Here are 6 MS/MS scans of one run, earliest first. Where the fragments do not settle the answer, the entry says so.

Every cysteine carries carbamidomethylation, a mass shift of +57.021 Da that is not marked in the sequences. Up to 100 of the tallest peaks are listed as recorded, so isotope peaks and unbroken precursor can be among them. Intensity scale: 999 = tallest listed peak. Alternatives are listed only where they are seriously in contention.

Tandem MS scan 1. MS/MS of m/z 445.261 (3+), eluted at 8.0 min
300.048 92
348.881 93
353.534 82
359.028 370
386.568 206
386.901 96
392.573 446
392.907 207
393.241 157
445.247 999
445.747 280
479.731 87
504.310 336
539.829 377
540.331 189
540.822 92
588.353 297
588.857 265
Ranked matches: {"SAPQPHLVPFLK": "strong, 90%"}
Order not shown by the fragments: S1-A2, Q4-V8, P9-K12
Labelled peaks:
ion	m/z
y10+++	392.573
y10+++ 13C	392.907
y10+++ 13C2	393.241
y4	504.310
y9++	539.829
y9++ 13C	540.331
y10++	588.353
y10++ 13C	588.857

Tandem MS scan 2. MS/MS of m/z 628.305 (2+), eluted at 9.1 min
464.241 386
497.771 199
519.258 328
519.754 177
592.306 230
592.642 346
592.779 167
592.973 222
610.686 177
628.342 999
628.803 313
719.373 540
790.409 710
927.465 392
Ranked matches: {"AEQHASELQSR": "strong, 90%"}
Order not shown by the fragments: E2-Q3, S6-R11
Labelled peaks:
ion	m/z
y8++	464.241
y9-H2O++	519.258
y10++	592.779
y6	719.373
y7	790.409
y8	927.465

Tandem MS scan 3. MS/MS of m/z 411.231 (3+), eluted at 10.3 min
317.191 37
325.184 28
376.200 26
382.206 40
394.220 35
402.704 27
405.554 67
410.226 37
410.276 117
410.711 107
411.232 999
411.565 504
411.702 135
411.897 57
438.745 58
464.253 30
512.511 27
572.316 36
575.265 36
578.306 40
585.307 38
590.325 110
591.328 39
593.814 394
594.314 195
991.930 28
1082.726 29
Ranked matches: {"AQRRFQQAAR": "moderate, 75%"}
Labelled peaks:
ion	m/z
y3	317.191
b6++	394.220
prec-NH3+++	405.554
prec+++	411.232
prec+++ 13C	411.565
prec+++ 13C2	411.897
y7++	438.745
y9-NH3++	572.316

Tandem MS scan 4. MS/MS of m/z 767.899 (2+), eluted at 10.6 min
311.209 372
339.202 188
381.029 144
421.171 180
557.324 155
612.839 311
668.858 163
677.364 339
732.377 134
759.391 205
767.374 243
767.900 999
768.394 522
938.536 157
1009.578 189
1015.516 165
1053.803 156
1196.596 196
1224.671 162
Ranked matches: {"APAVGKKASQASQEY": "strong, 90%"}
Order not shown by the fragments: P2-V4, G5-Q10, S12-Q13
Labelled peaks:
ion	m/z
a4	311.209
b4	339.202
y3-H2O	421.171
b13++	612.839
b14++	677.364
y14++	732.377
prec-NH3++	759.391
prec++	767.900
b10	938.536
b11	1009.578
y11	1196.596
b13	1224.671

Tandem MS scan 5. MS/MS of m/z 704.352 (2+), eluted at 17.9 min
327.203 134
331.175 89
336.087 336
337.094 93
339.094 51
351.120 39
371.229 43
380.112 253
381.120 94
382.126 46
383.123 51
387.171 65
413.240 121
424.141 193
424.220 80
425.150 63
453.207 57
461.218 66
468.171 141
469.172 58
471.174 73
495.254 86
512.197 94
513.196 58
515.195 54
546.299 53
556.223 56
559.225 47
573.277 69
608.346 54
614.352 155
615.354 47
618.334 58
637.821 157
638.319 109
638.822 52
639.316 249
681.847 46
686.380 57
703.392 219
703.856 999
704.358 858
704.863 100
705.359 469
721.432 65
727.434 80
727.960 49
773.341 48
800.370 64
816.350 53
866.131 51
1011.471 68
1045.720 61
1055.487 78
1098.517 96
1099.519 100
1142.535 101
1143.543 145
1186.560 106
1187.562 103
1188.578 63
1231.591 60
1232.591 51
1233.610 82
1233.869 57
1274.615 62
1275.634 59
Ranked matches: {"(pyro)-QFQGDQLLAYGGK": "strong, 90%"}
Order not shown by the fragments: Q1-Q3, G4-D5, Y10-K13
Labelled peaks:
ion	m/z
b3	387.171
y4	424.220
y5	495.254
b5	559.225
y6	608.346
prec++	704.358
prec++ 13C	704.863
y7	721.432
b7	800.370
b11-H2O	1186.560
b11-H2O 13C	1187.562

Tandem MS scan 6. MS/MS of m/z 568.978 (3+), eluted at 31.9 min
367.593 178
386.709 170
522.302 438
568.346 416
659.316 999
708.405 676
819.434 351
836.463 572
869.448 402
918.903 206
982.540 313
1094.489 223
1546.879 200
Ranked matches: {"KGCALEPIQSVSFLR": "strong, 90%"}
Order not shown by the fragments: K1-E6, P7-I8, S10-V11, S12-R15
Labelled peaks:
ion	m/z
y4	522.302
b6	659.316
y6	708.405
y7-NH3	819.434
y7	836.463
b8	869.448

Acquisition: The biological material was derived from Mus musculus. Conditions of this sample: strain: EB5 mouse embryonic stem cells expressing biotinylated dCas9; material: soluble chromatin; treatment: guide RNA targeting Nanog promoter (gRNA2); extract: streptavidin affinity purification, on-bead trypsin digestion. Protein cleavage by trypsin. Instrument: Q Exactive, HCD.